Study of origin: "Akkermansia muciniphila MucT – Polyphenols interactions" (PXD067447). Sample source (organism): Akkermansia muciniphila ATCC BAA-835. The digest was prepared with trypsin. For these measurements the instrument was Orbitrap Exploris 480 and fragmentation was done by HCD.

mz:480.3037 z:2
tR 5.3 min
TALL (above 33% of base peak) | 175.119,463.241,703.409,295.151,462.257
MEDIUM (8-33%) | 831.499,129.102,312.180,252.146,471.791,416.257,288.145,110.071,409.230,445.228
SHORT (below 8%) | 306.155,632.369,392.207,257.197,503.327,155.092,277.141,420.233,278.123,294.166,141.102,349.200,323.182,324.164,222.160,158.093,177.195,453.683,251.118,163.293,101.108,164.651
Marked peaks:
175.119,y1
503.327,y4
632.369,y5
703.409,y6
831.499,y7
416.257,y7(2+)
257.197,b2
158.093,y1-NH3
101.108,a1
471.791,p-NH3(2+)
Match: KKAETVKR - 0.99
Intensity explained: 45%; Species: Akkermansia muciniphila; Neutral mass: 958.593 Da; Order not shown by the fragments: T5-K7